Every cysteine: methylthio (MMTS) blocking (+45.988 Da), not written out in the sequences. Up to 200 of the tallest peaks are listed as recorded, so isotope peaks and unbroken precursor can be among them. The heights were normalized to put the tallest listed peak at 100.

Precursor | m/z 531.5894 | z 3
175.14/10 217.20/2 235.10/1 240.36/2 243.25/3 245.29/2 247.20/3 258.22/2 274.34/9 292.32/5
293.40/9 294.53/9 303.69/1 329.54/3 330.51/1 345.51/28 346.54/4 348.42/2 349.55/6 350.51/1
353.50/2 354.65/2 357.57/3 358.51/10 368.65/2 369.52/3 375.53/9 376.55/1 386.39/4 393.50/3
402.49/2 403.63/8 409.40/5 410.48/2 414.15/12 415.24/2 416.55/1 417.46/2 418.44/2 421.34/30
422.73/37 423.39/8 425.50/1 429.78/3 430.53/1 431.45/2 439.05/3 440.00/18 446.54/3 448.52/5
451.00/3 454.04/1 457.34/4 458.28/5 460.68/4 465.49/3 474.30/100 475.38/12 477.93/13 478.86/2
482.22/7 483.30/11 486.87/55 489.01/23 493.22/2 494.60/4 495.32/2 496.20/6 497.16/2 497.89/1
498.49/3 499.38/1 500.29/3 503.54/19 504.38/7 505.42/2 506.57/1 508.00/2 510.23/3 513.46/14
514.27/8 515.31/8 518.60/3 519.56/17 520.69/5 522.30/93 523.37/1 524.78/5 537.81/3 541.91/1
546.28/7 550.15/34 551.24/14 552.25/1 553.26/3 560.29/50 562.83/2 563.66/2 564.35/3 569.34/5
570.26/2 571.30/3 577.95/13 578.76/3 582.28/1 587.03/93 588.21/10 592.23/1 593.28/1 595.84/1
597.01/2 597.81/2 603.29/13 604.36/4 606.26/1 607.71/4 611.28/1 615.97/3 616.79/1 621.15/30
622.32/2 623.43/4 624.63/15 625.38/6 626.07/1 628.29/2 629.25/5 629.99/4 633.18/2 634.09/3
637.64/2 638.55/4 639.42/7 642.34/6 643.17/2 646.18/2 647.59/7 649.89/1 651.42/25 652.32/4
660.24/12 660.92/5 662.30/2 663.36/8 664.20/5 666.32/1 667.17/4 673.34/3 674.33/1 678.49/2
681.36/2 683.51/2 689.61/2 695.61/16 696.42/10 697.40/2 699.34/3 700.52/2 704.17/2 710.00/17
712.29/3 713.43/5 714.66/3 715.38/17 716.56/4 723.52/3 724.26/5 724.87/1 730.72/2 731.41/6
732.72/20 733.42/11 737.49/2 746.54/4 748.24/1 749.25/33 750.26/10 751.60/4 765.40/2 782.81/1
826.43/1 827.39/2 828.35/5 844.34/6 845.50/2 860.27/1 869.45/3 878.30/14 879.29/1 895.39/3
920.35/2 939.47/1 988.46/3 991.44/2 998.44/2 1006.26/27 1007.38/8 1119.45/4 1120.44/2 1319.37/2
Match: GAYEEAQEQLEAVR (prob. 0.99)
Modifications: none | Formula: C67H105N19O26 | Theoretical neutral mass: 1591.7478 Da | Mass error: -0.9 ppm | Protein match: Myosin heavy chain, muscle (BEMITA_LOCUS1370, A0A9P0A0Z4) | Protein positions: 1488-1501 | Observed mass: 1591.746 Da
Interpreted peaks:
175.14 → y1
274.34 → y2
375.53 → b7^2
421.34 → b4
422.73 → y7^2
440.00 → b8^2
474.30 → y4
475.38 → y4 13C
477.93 → y8-H2O^2
486.87 → y8^2
503.54 → b9^2
513.46 → y9-H2O^2
522.30 → y9^2
550.15 → b5
551.24 → b5 13C
560.29 → b10^2
577.95 → y10-H2O^2
587.03 → y10^2
603.29 → b6-H2O
604.36 → b6-H2O 13C
621.15 → b6
622.32 → b6 13C
624.63 → b11^2
651.42 → y11^2 or b12-H2O^2
660.24 → b12^2
710.00 → b13^2
715.38 → y6
716.56 → y6 13C
732.72 → y12^2
749.25 → b7
750.26 → b7 13C
844.34 → y7
845.50 → y7 13C
878.30 → b8
879.29 → b8 13C
1006.26 → b9
1007.38 → b9 13C
1119.45 → b10
1120.44 → b10 13C

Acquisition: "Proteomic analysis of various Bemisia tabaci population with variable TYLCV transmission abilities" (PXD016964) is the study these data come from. The sample originates from Bemisia tabaci. Conditions of this sample: material: whole adult insects; medium: cotton seedlings. The enzyme used for digestion was trypsin. These spectra were measured on LTQ Orbitrap Velos. Fragment masses are of low resolution, good to about 0.5 m/z.